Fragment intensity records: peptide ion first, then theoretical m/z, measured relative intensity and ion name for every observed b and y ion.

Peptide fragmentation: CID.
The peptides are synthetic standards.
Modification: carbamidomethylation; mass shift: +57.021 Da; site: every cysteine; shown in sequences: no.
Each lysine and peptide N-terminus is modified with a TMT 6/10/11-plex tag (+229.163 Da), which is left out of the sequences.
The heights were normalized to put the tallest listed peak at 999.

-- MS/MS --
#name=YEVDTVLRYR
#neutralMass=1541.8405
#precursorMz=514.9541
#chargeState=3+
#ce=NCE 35
175.119:30 (y1)
304.187:20 (y4 2+)
338.182:30 (y2)
353.722:20 (y5 2+)
393.234:30 (b1)
404.245:999 (y6 2+)
461.759:10 (y7 2+)
494.283:40 (y3)
522.276:90 (b2)
575.814:10 (y9 2+)
603.340:100 (b8 2+)
607.367:40 (y4)
621.345:60 (b3)
684.872:80 (b9 2+)
736.371:559 (b4)
807.484:10 (y6)
837.419:50 (b5)
936.488:10 (b6)

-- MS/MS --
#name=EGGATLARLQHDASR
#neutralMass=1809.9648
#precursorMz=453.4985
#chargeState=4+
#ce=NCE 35
175.119:30 (y1)
262.151:50 (y2)
293.141:210 (y5 2+)
333.188:519 (y3)
351.856:30 (y9 3+)
357.170:220 (y6 2+)
359.213:20 (b1)
389.551:320 (y10 3+)
413.712:30 (y7 2+)
416.234:50 (b2)
423.234:629 (y11 3+)
446.913:10 (y12 3+)
448.215:190 (y4)
455.260:10 (b11 3+)
465.920:20 (y13 3+)
473.256:260 (b3)
484.927:30 (y14 3+)
491.762:70 (y8 2+)
493.285:10 (b8 2+)
493.602:709 (b12 3+)
517.281:70 (b13 3+)
527.281:999 (y9 2+)
544.293:490 (b4)
546.292:80 (b14 3+)
549.827:70 (b9 2+)
583.823:679 (y10 2+)
585.274:130 (y5)
613.856:619 (b10 2+)
634.347:230 (y11 2+)
645.341:290 (b5)
669.865:20 (y12 2+)
682.386:20 (b11 2+)
726.887:20 (y14 2+)
758.425:10 (b6)

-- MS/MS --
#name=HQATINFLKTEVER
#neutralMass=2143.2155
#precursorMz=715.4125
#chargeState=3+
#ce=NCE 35
283.666:24 (b3 2+)
304.162:24 (y2)
367.229:119 (b1)
403.230:95 (y3)
447.753:71 (b6 2+)
495.288:95 (b2)
521.288:143 (b7 2+)
532.273:48 (y4)
552.335:48 (y7 2+)
566.325:95 (b3)
625.869:95 (y8 2+)
633.320:143 (y5)
667.372:95 (b4)
682.890:999 (y9 2+)
739.432:24 (y10 2+)
756.459:214 (b9 2+)
780.457:48 (b5)
789.956:95 (y11 2+)
806.982:95 (b10 2+)
825.475:214 (y12 2+)
871.504:333 (b11 2+)
889.504:452 (y13 2+)
894.500:24 (b6)
921.038:95 (b12 2+)
985.559:738 (b13 2+)
990.578:71 (y6)
1103.662:24 (y7)
1154.652:24 (b8)

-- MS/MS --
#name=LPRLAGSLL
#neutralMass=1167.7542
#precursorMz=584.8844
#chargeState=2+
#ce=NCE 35
245.186:40 (y2)
332.218:10 (y3)
343.254:290 (b1)
355.250:20 (b4 2+)
390.768:50 (b5 2+)
419.279:40 (b6 2+)
440.307:110 (b2)
462.795:300 (b7 2+)
519.337:420 (b8 2+)
596.408:20 (b3)
729.462:10 (y7)
780.529:30 (b5)
826.515:999 (y8)
837.551:20 (b6)
924.583:100 (b7)
1037.667:50 (b8)

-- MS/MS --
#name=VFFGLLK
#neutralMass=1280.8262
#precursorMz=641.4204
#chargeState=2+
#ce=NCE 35
329.239:410 (b1)
330.236:20 (y4 2+)
376.276:320 (y1)
476.307:350 (b2)
477.305:40 (y6 2+)
489.360:260 (y2)
602.444:110 (y3)
623.375:350 (b3)
659.465:480 (y4)
680.397:160 (b4)
793.481:260 (b5)
806.534:460 (y5)
906.565:220 (b6)
953.602:999 (y6)